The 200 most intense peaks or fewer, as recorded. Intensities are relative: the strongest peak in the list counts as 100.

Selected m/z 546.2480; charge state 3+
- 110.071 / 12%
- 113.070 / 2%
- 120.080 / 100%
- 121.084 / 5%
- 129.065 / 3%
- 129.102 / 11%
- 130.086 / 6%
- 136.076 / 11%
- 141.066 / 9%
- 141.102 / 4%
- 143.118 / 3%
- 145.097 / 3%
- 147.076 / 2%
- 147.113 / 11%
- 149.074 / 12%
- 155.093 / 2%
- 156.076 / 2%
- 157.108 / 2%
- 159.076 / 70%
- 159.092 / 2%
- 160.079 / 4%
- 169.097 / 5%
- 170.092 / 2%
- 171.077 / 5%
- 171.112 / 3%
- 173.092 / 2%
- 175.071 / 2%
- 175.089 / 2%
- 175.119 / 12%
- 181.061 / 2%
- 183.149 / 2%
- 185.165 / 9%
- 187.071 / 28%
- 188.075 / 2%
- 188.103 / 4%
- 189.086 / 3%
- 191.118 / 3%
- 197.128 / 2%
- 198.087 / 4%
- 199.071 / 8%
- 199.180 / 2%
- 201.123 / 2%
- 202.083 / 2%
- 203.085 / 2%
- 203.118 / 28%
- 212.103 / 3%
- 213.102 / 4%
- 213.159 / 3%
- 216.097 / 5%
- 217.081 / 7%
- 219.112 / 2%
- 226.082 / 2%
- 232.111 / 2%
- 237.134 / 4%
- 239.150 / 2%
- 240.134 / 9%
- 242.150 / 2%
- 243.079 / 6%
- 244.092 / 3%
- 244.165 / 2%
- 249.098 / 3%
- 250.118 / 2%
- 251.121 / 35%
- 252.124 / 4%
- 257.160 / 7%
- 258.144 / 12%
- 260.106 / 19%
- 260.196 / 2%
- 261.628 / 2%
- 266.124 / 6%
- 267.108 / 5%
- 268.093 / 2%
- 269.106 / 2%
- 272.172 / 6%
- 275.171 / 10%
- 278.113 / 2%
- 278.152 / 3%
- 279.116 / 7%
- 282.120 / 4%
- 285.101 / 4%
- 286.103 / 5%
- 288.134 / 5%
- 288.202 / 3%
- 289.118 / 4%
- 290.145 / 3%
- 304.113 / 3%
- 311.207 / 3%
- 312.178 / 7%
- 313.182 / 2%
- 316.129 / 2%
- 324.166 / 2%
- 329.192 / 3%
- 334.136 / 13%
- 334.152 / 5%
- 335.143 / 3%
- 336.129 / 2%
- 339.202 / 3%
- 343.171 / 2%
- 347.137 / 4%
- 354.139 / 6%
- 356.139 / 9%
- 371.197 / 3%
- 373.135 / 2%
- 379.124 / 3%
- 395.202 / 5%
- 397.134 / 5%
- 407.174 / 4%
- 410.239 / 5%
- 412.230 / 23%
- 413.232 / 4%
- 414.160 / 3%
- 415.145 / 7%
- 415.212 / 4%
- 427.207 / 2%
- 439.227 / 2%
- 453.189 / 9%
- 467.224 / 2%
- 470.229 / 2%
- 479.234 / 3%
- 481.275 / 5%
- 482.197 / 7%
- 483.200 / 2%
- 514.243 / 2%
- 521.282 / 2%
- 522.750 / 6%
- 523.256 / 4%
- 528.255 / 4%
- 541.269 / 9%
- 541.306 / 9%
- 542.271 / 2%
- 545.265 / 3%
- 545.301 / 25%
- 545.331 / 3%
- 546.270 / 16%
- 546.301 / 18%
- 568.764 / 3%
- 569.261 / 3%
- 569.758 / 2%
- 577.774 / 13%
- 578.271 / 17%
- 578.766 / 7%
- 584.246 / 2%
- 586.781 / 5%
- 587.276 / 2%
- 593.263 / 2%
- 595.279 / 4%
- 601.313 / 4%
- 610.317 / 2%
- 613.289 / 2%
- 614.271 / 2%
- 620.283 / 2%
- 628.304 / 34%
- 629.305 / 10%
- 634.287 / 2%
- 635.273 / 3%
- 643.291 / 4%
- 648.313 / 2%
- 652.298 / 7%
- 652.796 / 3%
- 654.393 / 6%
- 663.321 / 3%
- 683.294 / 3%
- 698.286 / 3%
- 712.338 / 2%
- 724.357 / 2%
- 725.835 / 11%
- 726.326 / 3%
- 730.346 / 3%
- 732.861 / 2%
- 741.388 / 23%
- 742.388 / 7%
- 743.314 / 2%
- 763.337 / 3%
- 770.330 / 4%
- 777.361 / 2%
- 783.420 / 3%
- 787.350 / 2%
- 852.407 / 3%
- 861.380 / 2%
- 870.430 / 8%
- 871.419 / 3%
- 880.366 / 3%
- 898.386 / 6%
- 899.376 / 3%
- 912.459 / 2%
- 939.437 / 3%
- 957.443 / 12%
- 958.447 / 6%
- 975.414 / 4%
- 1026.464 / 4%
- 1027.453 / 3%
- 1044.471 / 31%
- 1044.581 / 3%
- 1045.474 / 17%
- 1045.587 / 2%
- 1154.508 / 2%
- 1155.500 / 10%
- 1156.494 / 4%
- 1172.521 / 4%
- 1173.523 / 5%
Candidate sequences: {"DAFMQSSELSEHQK": 0.99}
Chemical formula: C68H105N19O26S | Precursor error: +1.4 ppm | Protein: Paternally-expressed gene 3 protein (PEG3, Q9GZU2) | Neutral mass: 1635.722 Da
Ions assigned: 110.071 immonium H; 120.080 immonium F; 121.084 immonium F isotope; 129.102 y1-H2O; 130.086 y1-NH3; 147.076 int. SS-CO; 147.113 y1; 159.076 a2; 160.079 a2 isotope; 175.071 int. SS; 187.071 b2; 188.075 b2 isotope; 188.103 int. QS-CO; 189.086 int. SE-CO; 191.118 int. AF-CO; 198.087 int. QS-H2O; 199.071 int. SE-H2O; 201.123 int. LS; 216.097 int. QS; 217.081 int. SE; 219.112 int. AF; 232.111 int. MQ-CO; 249.098 int. EH-H2O; 251.121 int. FM-CO; 252.124 int. FM-CO isotope; 257.160 y2-H2O; 258.144 y2-NH3; 260.106 int. MQ; 266.124 int. HQ; 267.108 int. EH; 275.171 y2; 279.116 int. FM; 286.103 int. SSE-H2O; 304.113 int. SSE; 316.129 b3-H2O; 334.136 b3; 335.143 b3 isotope; 336.129 int. SEH-H2O; 347.137 int. MQS; 354.139 int. SEH; 371.197 y6 2+; 395.202 y3-NH3; 407.174 int. FMQ; 412.230 y3; 413.232 y3 isotope; 427.207 y7-NH3 2+; 467.224 int. LSEH; 470.229 y8-H2O 2+; 479.234 y8 2+; 482.197 int. SEHQ; 483.200 int. SEHQ isotope; 522.750 y9 2+; 523.256 y9 2+ isotope; 541.269 y4; 542.271 y4 isotope; 577.774 y10-H2O 2+; 578.271 y10-NH3 2+; 586.781 y10 2+; 628.304 y5; 629.305 y5 isotope; 643.291 y11-H2O 2+; 652.298 y11 2+; 652.796 y11 2+ isotope; 724.357 y6-NH3; 725.835 y12 2+; 741.388 y6; 742.388 y6 isotope; 870.430 y7
Looks chimeric with: M[+15.9949]HAPPINMESVHMK/3 at m/z 546.59, with 278.152 y2; 285.101 b2; 356.139 b3; 415.212 y3; 453.189 b4; 601.313 y5

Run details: The sample analysed here came from Homo sapiens. Recorded for this sample: clinical group: histologically normal; time: adult; material: ovary; extract: basic reversed-phase peptide fractionation; method: basic reversed-phase fractionation, LTQ Orbitrap Elite; fraction: 20. The peptides come from proteins digested with trypsin. Dissociation method: HCD.